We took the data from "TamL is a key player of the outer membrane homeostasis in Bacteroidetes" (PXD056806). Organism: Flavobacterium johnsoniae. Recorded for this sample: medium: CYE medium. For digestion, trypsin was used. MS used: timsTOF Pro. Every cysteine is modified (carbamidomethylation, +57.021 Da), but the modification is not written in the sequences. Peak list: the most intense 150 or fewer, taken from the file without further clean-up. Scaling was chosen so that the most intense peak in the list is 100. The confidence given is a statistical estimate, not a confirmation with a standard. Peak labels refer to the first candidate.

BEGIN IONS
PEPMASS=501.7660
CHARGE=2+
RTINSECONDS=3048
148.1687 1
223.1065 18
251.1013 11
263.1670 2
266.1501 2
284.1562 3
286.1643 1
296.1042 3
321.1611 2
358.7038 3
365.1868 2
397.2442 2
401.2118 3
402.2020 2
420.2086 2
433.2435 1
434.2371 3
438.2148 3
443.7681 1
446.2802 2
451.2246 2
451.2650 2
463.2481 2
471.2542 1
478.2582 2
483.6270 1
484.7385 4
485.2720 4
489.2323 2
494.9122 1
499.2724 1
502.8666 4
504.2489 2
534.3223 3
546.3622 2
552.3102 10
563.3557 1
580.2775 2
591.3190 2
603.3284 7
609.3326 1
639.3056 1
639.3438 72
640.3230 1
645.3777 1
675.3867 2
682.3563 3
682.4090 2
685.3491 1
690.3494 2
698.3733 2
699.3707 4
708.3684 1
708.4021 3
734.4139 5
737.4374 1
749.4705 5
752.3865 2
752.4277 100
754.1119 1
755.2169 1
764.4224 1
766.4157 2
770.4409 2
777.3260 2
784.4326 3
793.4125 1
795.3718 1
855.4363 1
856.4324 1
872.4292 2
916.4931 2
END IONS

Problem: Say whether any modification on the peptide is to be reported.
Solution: None to report.

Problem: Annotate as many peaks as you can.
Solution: 451.2650 y3 +LYR, 552.3102 y4 +T, 639.3438 y5 +S, 752.4277 y6 +L, 251.1013 b2 +SY, 434.2371 y3-NH3, 734.4139 y6-H2O, 223.1065 a2

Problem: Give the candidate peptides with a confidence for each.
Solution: SYLSTLYR - confident, 99%